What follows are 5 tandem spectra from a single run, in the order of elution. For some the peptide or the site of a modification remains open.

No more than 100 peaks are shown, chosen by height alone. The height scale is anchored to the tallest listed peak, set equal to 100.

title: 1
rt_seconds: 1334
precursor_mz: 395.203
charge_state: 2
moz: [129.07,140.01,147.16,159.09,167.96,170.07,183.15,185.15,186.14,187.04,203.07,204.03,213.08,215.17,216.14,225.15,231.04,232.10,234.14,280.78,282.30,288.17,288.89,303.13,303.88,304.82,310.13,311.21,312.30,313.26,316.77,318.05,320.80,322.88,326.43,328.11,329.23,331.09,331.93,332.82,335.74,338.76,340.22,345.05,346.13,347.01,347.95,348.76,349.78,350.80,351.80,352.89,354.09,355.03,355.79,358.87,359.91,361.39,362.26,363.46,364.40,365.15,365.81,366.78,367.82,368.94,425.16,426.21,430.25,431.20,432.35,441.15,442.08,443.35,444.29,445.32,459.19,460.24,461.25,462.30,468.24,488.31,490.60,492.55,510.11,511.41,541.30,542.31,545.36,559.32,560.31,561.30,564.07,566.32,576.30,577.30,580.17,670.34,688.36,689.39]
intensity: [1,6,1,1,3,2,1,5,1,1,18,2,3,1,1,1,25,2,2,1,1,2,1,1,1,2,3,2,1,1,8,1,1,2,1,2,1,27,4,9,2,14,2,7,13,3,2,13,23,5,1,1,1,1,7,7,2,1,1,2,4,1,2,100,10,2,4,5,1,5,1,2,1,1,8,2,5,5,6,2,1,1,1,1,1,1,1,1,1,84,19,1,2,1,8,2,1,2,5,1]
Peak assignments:
559.32	y5
331.09	y3
231.04	b2
560.31	y5 M+1
203.07	a2
346.13	b3
444.29	y4
459.19	b4
688.36	y6
431.20	a4
426.21	y4-H2O
213.08	b2-H2O
328.11	b3-H2O
441.15	b4-H2O
234.14	y2
445.32	y4 M+1
689.39	y6 M+1
442.08	b4-H2O M+1
Suggested sequence: TEDIPSK
Reliability: good, 90%
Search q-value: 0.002
Stretches of unproven order: S6-K7

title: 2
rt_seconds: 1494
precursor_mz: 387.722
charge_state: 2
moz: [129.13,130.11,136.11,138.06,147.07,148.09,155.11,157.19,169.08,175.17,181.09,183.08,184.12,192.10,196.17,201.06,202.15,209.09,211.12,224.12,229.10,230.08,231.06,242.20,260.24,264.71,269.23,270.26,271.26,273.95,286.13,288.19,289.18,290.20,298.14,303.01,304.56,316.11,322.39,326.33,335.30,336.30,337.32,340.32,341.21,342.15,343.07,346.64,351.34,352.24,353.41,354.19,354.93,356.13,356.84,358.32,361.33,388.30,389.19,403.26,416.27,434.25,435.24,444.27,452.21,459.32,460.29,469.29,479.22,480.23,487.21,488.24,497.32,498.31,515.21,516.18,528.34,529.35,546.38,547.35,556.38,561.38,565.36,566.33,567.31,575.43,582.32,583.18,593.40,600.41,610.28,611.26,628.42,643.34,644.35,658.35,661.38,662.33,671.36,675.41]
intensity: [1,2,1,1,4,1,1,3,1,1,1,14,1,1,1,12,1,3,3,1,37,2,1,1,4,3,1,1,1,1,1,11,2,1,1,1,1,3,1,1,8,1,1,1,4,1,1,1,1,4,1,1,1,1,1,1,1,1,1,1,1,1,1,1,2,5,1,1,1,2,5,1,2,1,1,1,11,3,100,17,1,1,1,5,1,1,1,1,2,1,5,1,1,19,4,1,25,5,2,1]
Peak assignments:
546.38	y5
229.10	b2
661.38	y6
643.34	y6-H2O
547.35	y5 M+1
201.06	a2
288.19	a3
528.34	y5-H2O
459.32	y4
610.28	b6-H2O
662.33	y6 M+1
147.07	y1
260.24	y2
211.12	b2-H2O
316.11	b3
611.26	b6-H2O M+1
460.29	y4 M+1
Suggested sequence: LDSAQIK
Reliability: tentative, 40%
Runners-up: IDSAQLK [tentative, 40%]

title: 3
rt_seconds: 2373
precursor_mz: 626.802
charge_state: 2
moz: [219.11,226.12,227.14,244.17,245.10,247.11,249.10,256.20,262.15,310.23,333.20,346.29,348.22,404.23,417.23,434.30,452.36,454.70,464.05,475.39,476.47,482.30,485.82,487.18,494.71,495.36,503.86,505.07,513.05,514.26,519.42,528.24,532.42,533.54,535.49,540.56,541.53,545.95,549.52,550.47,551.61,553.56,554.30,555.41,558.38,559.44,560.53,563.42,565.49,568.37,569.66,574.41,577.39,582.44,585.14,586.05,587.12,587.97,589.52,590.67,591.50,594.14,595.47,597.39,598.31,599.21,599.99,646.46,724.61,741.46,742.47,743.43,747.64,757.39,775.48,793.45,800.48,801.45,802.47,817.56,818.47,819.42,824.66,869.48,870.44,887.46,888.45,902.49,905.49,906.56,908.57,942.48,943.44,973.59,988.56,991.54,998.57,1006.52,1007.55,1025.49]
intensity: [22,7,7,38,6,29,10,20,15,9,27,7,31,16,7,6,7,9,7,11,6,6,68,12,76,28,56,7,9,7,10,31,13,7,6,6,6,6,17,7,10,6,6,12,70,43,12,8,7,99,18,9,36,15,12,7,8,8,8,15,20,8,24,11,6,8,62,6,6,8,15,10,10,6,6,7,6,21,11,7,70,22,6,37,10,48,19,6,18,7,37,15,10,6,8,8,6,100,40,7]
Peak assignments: nothing assigned
Suggested sequence: not identified

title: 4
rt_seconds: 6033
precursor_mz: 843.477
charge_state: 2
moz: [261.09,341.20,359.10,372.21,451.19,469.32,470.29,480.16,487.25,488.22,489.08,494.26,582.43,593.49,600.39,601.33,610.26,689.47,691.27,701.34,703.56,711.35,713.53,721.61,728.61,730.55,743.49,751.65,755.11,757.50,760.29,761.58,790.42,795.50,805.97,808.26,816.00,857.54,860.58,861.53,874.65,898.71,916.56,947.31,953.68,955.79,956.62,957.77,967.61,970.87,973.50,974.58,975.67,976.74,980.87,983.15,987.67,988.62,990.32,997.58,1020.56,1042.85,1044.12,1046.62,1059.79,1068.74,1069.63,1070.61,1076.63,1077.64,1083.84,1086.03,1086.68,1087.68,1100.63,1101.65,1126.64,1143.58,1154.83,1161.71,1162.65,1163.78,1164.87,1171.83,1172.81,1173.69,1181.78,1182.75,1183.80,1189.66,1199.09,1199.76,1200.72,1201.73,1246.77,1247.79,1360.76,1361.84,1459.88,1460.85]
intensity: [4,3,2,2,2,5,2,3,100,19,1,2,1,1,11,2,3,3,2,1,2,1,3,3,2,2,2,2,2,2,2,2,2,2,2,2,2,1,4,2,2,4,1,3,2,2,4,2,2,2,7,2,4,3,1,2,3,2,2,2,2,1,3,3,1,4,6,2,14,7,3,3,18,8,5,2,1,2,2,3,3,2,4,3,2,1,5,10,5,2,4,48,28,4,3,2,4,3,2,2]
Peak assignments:
487.25	y4
1199.76	b11
1200.72	b11 M+1
488.22	y4 M+1
1086.68	b10
1076.63	y9
600.39	y5
1182.75	b11-NH3
1087.68	b10 M+1
973.50	b9
1077.64	y9 M+1
1069.63	b10-NH3
1183.80	b11-NH3 M+1
1181.78	b11-H2O
975.67	y8
860.58	y7
261.09	y2
956.62	b9-NH3
1068.74	b10-H2O
1360.76	y12
1246.77	y11
713.53	y6
976.74	y8 M+1
1361.84	y12 M+1
1070.61	b10-NH3 M+1
957.77	b9-NH3 M+1
1247.79	y11 M+1
974.58	b9 M+1
861.53	y7 M+1
601.33	y5 M+1
Suggested sequence: ILVNGITDFLIPENK
Reliability: firm, 99%
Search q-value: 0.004
Stretches of unproven order: I1-V3, G5-I6, P12-E13, N14-K15

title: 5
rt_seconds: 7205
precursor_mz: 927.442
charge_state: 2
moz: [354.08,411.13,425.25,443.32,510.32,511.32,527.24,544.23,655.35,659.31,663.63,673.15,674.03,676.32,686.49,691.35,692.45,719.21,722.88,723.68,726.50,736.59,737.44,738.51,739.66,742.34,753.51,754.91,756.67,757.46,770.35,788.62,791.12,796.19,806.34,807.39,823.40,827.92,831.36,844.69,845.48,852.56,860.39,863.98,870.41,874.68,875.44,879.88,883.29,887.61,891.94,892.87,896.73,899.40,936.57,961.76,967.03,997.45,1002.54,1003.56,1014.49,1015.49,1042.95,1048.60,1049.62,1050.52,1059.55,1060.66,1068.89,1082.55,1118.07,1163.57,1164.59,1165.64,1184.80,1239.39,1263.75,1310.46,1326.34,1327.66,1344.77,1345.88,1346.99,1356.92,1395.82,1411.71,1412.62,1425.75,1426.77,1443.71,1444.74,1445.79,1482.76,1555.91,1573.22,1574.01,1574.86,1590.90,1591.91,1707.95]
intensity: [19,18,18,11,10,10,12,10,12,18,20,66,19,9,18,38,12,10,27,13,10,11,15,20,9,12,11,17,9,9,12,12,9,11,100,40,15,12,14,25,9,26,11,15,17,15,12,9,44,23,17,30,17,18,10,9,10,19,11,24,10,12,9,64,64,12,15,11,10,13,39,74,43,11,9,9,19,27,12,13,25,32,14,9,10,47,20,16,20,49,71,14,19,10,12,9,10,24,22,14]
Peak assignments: nothing assigned
Suggested sequence: no reliable match

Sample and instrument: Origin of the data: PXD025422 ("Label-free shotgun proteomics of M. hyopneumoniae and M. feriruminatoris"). Organisms in this study: Mesomycoplasma hyopneumoniae 232 and Mycoplasma feriruminatoris. Recorded for this sample: strain: 232; material: cells; medium: Hayflick medium without glucose with 0.5% sodium pyruvate; time: 48 h growth. Digest: trypsin. Fragment spectra were generated by CID and measured on LTQ Orbitrap Velos. Fragment masses are of low resolution, good to about 0.5 m/z.